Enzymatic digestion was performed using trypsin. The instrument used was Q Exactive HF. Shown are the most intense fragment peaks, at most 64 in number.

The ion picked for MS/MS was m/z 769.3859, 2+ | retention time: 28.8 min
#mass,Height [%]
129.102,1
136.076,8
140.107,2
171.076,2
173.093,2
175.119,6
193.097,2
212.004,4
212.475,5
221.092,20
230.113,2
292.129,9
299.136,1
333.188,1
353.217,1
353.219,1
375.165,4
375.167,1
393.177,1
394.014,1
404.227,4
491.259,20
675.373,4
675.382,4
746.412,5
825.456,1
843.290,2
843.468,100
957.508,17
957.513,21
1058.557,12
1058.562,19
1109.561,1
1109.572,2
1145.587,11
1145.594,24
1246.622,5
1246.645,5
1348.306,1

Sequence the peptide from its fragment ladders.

The precursor at m/z 769.3859, charge 2+, has a neutral mass of 1536.757 Da.

y-ion ladder, read starting at the C-terminus, from H2O plus a proton (19.018):
y1 175.119: +156.101 = R
y3 333.188: +158.069 = a gap that fits A + S, or G + T (order open)
y4 404.227: +71.039 = A
y5 491.259: +87.032 = S
y 675.382: +184.123 = a gap that fits A + L/I (order open)
y 746.412: +71.030 = A
y 843.468: +97.056 = P
y 957.513: +114.045 = N
y 1058.557: +101.044 = T
y 1145.594: +87.037 = S
y 1246.645: +101.051 = T
What is left from the last y ion to MH+: 291.12 = a gap that fits Q + Y (order open)

Beginning at a proton (1.007), read the b ions from the N-terminus:
b2 221.092: +220.085 = a gap that fits G + Y (order open)
b3 292.129: +71.037 = A
b4 393.177: +101.048 = T

These singly charged ions give only part of the sequence: <220.085>ATSTNPA<184.123>SA<158.069>R.

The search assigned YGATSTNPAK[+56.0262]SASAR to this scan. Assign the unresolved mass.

220.085: YG, 220.085 by calculation
184.123: K[+56.0262], 184.121 by calculation
158.069: SA, 158.069 by calculation
The peptide's calculated mass is 1536.753 Da.

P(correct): 90%
Peaks accounted for:
136.08 → Imm-Y
173.09 → int. AT
175.12 → y1+
193.10 → a2+
221.09 → b2+
230.11 → int. GAT
292.13 → b3+
333.19 → y3+
353.22 → int. PAK[+56.0262]
375.17 → b4-H2O+
393.18 → b4+
404.23 → y4+
491.26 → y5+
675.38 → y6+
746.41 → y7+
825.46 → y8-H2O+
843.47 → y8+
957.51 → y9+
1058.56 → y10+
1145.59 → y11+
1246.65 → y12+